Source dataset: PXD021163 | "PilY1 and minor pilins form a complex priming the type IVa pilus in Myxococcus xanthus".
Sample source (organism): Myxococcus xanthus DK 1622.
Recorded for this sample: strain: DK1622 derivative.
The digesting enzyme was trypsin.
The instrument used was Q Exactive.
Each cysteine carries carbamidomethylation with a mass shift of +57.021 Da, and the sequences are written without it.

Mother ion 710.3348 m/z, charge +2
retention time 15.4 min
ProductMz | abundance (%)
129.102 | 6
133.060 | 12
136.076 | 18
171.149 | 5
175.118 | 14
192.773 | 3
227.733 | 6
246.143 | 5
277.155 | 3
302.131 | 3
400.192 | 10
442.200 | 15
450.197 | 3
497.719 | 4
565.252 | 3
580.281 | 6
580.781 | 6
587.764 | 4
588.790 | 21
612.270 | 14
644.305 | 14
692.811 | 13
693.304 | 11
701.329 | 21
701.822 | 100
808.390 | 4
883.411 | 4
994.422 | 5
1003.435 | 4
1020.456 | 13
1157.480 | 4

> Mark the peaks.
133.060  y_1 +N
246.143  y_2 +L
808.390  y_6
588.790  y_9²⁺ +RPD
400.192  b_3 +QDR
612.270  b_5 +PD
442.200  b_7²⁺ +RD
587.764  b_9²⁺ +QY
644.305  b_10²⁺ +L
1003.435  y_8-NH3
580.281  y_9-NH3²⁺
994.422  b_8-NH3
497.719  b_8-NH3²⁺
1157.480  b_9-NH3
701.329  prec-H2O²⁺
701.822  prec-NH3²⁺
277.155  int(YL)
136.076  immonium Y
580.781  y_9-NH3²⁺ isotope

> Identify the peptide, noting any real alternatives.
- QDRPDRDQYLN [0.99]

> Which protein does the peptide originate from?
Rhomboid family intramembrane serine protease (MXAN_5880, Q1D006), residues 232 to 242.

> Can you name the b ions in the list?
b3, b5, b7, b9 and b10.

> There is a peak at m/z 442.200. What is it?
That peak, m/z 442.200, is b_7²⁺: the first 7 residues (QDRPDRD), charge 2+.